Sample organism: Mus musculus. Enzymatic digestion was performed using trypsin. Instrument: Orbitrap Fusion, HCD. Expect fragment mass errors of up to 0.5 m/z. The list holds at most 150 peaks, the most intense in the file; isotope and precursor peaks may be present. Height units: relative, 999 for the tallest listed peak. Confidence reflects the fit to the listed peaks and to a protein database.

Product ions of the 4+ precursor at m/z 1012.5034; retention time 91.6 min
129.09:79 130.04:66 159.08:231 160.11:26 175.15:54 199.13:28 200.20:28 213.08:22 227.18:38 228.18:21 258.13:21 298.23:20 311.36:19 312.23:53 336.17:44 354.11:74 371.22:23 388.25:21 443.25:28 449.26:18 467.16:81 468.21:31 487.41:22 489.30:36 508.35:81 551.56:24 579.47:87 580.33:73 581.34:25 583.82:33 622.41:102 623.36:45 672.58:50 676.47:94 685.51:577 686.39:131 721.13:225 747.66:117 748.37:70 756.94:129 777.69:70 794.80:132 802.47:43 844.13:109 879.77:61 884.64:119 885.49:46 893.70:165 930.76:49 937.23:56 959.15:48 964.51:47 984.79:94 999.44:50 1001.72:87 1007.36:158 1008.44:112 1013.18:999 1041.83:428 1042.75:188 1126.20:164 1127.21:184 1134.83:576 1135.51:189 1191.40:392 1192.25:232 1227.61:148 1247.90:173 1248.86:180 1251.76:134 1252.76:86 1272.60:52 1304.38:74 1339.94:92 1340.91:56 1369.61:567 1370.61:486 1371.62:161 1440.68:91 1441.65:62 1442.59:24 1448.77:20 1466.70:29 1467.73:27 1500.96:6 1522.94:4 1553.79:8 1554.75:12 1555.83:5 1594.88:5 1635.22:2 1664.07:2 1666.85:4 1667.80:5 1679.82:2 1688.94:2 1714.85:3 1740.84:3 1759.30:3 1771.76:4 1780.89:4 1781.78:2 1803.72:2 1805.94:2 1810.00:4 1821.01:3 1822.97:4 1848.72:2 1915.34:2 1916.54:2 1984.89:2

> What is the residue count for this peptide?
It contains 36 residues.

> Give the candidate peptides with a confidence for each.
* ESHLLNDEDLTQAKPIYGGWLLLAPDGTDFDNPVHR (99%)

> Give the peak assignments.
- y1, 175.15
- y2, 312.23
- y4, 508.35
- y5, 622.41
- y7, 884.64
- y8, 999.44
- y10(2+), 579.47
- y11, 1272.60
- y12, 1369.61
- y12(2+), 685.51
- y13, 1440.68
- y13(2+), 721.13
- y14(2+), 777.69
- y20(3+), 748.37
- y22(2+), 1227.61
- b3, 354.11
- b4, 467.16
- b10(2+), 583.82
- b13, 1466.70
- b17(2+), 984.79
- b19(2+), 1041.83
- b20(2+), 1134.83
- b20(3+), 756.94
- b21(2+), 1191.40
- b21(3+), 794.80
- b22(2+), 1247.90
- b23(2+), 1304.38
- b24(2+), 1339.94
- b24(3+), 893.70
- b26(3+), 964.51
- b2-18, 199.13
- b3-18, 336.17
- b4-18, 449.26
- b13-18, 1448.77
- b6-18 or y12-18(2+), 676.47
- imm. W, 159.08
- b4 M+1, 468.21
- y5 M+1, 623.36
- y7 M+1, 885.49
- y12 M+1, 1370.61
- y13 M+1, 1441.65
- b13 M+1, 1467.73

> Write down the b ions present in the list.
b3, b4, b10, b13, b17, b19, b20, b21, b22, b23, b24 and b26.

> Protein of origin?
Myosin phosphatase Rho-interacting protein (Mprip, P97434), residues 30 to 65.

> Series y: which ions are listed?
y1, y2, y4, y5, y7, y8, y10, y11, y12, y13, y14, y20 and y22.

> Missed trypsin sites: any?
No, none.